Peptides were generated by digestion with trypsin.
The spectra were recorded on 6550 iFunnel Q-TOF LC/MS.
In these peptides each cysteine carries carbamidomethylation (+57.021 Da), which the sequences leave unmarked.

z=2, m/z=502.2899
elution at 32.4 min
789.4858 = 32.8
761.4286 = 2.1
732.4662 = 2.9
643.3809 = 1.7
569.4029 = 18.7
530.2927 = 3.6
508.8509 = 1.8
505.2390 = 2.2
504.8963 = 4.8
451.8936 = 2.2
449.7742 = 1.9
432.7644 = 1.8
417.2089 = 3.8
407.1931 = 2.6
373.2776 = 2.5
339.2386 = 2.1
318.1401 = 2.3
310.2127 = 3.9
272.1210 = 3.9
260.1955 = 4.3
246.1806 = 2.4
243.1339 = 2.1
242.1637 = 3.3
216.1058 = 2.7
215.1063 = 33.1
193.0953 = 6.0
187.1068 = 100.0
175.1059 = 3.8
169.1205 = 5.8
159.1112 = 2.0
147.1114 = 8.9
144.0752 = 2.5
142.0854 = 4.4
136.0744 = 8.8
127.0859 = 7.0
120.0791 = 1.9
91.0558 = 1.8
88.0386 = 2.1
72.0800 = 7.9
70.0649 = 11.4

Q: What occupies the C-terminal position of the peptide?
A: Lysine (K).

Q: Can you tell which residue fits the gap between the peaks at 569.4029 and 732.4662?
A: A difference of 163.0633 is observed; it matches tyrosine (Y), residue mass 163.0633.

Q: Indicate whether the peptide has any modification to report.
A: The answer is no.

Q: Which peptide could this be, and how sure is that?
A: DVGYPVIIK
Confidence: 0.99

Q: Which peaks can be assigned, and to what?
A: 147.1114 -> y1, 260.1955 -> y2, 373.2776 -> y3, 569.4029 -> y5, 732.4662 -> y6, 789.4858 -> y7, 215.1063 -> b2, 272.1210 -> b3, 88.0386 -> a1, 187.1068 -> a2, 310.2127 -> PVI internal, 417.2089 -> VGYP internal, 70.0649 -> Imm-P, 72.0800 -> Imm-V, 136.0744 -> Imm-Y

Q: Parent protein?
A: Biotin carboxylase (accC, A0ABR6VE93), residues 154 to 162.